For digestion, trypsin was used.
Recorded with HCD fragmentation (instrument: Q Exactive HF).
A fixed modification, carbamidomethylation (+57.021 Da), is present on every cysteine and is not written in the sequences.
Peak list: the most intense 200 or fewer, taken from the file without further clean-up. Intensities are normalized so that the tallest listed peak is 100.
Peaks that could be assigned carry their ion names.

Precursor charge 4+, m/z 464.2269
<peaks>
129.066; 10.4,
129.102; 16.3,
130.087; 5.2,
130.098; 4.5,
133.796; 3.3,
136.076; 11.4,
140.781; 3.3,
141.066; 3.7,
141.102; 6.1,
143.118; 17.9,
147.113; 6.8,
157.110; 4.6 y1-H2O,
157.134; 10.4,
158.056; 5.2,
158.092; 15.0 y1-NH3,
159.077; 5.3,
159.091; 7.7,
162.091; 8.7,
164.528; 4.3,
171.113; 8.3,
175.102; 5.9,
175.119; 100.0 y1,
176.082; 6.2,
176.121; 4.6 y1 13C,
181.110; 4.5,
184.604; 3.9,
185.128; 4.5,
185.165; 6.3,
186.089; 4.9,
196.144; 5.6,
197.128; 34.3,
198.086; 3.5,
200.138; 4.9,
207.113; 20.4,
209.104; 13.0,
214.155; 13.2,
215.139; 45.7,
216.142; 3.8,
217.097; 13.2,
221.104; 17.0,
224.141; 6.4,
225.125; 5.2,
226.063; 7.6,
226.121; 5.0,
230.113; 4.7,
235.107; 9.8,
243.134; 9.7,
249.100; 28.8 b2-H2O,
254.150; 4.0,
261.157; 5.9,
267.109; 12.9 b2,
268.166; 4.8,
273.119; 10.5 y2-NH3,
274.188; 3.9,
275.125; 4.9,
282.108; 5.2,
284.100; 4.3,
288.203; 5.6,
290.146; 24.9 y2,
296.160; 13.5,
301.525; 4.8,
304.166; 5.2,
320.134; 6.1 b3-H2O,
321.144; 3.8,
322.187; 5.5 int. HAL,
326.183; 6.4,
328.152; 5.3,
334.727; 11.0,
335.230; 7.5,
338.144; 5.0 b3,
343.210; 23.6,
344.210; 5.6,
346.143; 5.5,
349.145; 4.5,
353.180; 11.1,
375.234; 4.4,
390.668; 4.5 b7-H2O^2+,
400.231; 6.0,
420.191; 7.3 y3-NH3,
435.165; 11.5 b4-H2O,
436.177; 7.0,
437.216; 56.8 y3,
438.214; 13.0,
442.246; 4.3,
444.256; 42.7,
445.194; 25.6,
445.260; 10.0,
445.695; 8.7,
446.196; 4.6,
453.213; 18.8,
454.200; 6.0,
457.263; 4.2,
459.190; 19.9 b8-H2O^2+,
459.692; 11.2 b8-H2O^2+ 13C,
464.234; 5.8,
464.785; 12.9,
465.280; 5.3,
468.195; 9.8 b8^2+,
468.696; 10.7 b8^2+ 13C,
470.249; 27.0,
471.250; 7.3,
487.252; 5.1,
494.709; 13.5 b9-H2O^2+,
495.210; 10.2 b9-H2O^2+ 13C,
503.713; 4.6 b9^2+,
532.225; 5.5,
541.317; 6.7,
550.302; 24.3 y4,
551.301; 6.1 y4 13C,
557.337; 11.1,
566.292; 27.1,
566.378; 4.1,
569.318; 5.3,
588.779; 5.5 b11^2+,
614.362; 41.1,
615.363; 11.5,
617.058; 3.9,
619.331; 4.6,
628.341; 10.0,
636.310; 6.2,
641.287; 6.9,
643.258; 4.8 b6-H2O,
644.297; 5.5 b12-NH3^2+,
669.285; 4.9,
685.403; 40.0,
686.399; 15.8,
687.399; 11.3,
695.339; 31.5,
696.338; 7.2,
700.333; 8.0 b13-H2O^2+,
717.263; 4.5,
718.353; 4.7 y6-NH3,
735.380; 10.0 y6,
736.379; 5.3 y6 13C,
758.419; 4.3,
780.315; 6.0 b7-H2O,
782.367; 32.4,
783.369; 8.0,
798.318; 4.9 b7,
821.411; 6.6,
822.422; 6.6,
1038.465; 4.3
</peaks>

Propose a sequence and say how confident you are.
EHADAHHHALGQLFDR
P(correct): 99%
Could also be: none in contention
Likely co-fragmented peptide: FSEIYDR, 2+, precursor 465.22. Ions: b2 at 235.107; y3 at 453.213; y4 at 566.292; y5 at 695.339; y6 at 782.367